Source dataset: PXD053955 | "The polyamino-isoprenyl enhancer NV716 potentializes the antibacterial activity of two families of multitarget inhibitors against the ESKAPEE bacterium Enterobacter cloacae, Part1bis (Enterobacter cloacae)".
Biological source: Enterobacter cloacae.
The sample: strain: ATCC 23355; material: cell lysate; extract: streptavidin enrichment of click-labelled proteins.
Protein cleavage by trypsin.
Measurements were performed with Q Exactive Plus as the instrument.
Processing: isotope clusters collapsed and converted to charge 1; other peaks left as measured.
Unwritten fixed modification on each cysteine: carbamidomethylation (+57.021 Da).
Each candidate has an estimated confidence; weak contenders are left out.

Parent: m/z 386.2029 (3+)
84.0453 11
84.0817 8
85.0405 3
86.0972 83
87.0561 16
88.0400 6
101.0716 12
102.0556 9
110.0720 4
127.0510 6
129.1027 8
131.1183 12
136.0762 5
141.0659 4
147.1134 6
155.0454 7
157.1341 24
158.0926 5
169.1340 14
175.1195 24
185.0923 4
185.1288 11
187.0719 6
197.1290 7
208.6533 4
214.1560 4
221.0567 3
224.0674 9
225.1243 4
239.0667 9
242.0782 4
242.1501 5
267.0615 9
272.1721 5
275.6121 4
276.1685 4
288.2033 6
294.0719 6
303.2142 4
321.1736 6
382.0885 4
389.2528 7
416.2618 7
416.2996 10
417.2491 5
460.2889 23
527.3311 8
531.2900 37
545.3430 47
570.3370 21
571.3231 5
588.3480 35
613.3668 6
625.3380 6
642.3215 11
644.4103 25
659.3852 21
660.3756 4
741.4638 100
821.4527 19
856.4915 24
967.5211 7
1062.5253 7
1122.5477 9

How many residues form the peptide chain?
A total of 10 residues.

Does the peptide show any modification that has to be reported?
No, nothing to report.

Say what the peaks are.
- y1 +K, 147.1134
- y2 +R, 303.2142
- y3 +I, 416.2996
- y3^2+, 208.6533
- y4 +E, 545.3430
- y5 +V, 644.4103
- y6 +P, 741.4638
- y7 +D, 856.4915
- y1-H2O, 129.1027
- y4-H2O, 527.3311
- y8-H2O, 967.5211
- b2-NH3, 155.0454
- a1, 87.0561
- int PV-CO, 169.1340
- int GE, 187.0719
- int PV, 197.1290
- imm(E-H2O), 84.0453
- imm(K-NH3), 84.0817
- imm(L/I), 86.0972
- imm(D), 88.0400
- imm(E), 102.0556

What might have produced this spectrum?
NGEDPVEIRK
Confidence: 0.99